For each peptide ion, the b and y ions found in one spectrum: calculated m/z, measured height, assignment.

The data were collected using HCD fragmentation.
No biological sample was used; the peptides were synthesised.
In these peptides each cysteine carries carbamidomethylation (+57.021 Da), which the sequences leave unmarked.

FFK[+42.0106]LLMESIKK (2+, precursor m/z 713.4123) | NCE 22
147.113 27 y1+
275.208 8 y2+
295.144 9 b2+
465.250 100 b3+
475.324 24 y4+
566.344 81 y9++
578.334 45 b4+
604.366 13 y5+
639.878 44 y10++
691.418 34 b5+
735.407 66 y6+
848.491 66 y7+
951.501 14 b7+
961.575 95 y8+
1131.681 56 y9+

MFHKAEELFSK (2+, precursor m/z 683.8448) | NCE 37
147.113 53 y1+
234.145 100 y2+
279.116 5 b2+
381.213 45 y3+
416.175 66 b3+
437.200 4 b7++
476.261 6 y8++
493.742 4 b8++
494.297 19 y4+
544.790 36 y9++
615.307 10 b5+
623.340 15 y5+
744.350 9 b6+
752.383 14 y6+
823.420 52 y7+
873.392 14 b7+
951.515 47 y8+
986.476 9 b8+
1088.573 10 y9+
1220.577 3 b10+

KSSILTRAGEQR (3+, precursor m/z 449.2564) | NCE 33
175.119 12 y1+
216.134 2 b2+
303.178 15 y2+
315.695 7 b6++
409.217 3 y7++
465.759 7 y8++
489.242 2 y4+
522.296 6 b10++
560.279 3 y5+
565.817 32 y10++
609.333 100 y11++